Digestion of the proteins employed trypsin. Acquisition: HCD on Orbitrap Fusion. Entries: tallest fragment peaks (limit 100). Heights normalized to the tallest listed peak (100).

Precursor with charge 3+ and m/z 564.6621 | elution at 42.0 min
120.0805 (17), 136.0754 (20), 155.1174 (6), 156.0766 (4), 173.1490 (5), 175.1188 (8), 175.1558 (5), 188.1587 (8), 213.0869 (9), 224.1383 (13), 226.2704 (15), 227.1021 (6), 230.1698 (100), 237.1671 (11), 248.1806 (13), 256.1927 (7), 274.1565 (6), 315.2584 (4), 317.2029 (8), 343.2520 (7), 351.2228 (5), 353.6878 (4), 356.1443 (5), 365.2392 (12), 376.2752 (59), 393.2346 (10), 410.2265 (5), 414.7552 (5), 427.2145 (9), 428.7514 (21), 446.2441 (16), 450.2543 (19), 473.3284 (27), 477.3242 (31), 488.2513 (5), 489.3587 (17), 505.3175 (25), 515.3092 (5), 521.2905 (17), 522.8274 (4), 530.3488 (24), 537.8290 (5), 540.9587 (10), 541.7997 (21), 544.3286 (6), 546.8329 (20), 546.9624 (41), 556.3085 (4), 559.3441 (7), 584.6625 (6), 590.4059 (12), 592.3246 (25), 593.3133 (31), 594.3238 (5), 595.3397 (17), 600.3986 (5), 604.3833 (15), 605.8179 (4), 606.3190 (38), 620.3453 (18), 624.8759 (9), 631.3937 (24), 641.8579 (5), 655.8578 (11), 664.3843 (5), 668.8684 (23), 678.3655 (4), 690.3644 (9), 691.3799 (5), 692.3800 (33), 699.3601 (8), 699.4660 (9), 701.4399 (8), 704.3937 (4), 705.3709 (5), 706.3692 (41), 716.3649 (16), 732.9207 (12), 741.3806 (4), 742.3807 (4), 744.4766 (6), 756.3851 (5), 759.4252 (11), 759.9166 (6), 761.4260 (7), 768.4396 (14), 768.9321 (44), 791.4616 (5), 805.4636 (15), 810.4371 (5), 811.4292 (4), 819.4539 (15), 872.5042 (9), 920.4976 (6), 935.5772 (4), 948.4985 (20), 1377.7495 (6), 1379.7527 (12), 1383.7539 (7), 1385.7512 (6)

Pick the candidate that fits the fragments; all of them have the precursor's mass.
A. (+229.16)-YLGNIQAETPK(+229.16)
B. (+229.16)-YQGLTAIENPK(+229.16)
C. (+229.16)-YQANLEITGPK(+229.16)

The peptide is (+229.16)-YQANLEITGPK(+229.16) (C). Counting the matched b and y ions gives 4 for A, 5 for B and 12 for C.

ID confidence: 99%
Peak identities: 136.0754 -> Y immonium, 230.1698 -> whole tag, 237.1671 -> y2²⁺, 365.2392 -> a1, 376.2752 -> y1, 393.2346 -> b1, 428.7514 -> y6-NH3²⁺, 473.3284 -> y2, 521.2905 -> b2, 530.3488 -> y3, 592.3246 -> b3, 631.3937 -> y4, 641.8579 -> y10-NH3²⁺, 706.3692 -> b4, 744.4766 -> y5, 791.4616 -> a5, 819.4539 -> b5, 920.4976 -> a6, 948.4985 -> b6